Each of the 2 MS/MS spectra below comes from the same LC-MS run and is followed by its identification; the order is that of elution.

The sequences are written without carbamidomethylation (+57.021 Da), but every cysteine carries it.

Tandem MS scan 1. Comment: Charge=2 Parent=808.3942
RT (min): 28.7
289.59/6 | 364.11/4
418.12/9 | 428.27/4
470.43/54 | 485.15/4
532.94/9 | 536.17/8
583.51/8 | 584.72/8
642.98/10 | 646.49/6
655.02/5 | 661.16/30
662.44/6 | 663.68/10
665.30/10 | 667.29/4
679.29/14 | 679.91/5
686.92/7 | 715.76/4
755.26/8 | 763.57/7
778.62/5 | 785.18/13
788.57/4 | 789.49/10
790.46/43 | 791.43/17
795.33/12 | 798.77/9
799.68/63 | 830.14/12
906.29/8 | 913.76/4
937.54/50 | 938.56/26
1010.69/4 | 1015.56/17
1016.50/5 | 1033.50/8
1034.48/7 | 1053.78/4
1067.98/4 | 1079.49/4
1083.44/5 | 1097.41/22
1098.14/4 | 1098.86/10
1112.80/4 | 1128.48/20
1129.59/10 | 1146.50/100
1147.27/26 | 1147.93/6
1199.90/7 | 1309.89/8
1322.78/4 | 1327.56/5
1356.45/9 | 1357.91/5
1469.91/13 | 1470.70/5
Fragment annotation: b9 (1146.50), parent-H2O²⁺ (799.68), y4 (470.43), y8 (937.54), b5-H2O (661.16), y8 13C (938.56), y9 (1097.41), b9-H2O (1128.48), b8-H2O (1015.56), b5 (679.29), b12 (1469.91), b9-H2O 13C (1129.59), b3 (418.12), b11 (1356.45), b8 (1033.50), y5 (583.51), b8 13C (1034.48), y9-H2O (1079.49)
Best match: CEQTCPQEIPILK
Conf.: probable, 95%
Mods: only the fixed ones; Observed mass: 1614.774 Da

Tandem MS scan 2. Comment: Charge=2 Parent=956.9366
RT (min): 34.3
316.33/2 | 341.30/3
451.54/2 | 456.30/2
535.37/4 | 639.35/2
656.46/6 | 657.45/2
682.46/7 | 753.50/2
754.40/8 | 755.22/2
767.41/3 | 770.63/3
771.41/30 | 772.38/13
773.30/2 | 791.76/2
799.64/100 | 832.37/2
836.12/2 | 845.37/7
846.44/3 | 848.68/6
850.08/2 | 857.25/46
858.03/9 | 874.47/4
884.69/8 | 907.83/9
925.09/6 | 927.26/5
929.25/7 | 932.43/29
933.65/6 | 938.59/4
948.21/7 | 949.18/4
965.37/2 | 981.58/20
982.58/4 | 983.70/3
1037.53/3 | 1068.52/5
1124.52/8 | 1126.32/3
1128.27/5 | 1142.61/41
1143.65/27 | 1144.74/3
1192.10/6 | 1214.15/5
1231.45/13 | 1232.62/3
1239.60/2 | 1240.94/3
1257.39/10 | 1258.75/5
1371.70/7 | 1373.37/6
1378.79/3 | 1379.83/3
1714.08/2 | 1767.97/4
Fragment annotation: y13²⁺ (799.64), y14²⁺ (857.25), y9 (1142.61), b7 (771.41), y7 (932.43), y9 13C (1143.65), b9 (981.58), b11 (1231.45), b7 13C (772.38), y10 (1257.39), y9-H2O (1124.52), b7-NH3 (754.40), y5 (682.46), y6 (845.37), y11 (1371.70), b6 (656.46), b10 (1068.52), y4 (535.37), b9 13C (982.58), b11 13C (1232.62), y6 13C (846.44), b7-NH3 13C (755.22), b6-NH3 (639.35), y10-H2O (1239.60), b3 (316.33), b6 13C (657.45)
Best match: AEDPENDPISYM(ox)FQLK
Conf.: secure, 99%
Mods: oxidation on M12; Observed mass: 1911.859 Da

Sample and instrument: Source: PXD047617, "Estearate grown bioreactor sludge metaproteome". Sample details: organism: bioreactor sludge metagenome; material: anaerobic bioreactor sludge; extract: SDS-PAGE gel fraction, trypsin digest; method: nanoLC-MS/MS, LTQ-Orbitrap. Proteolysis was carried out with trypsin. The method of fragmentation was CID. MS2 resolution: low (0.5 m/z tolerance).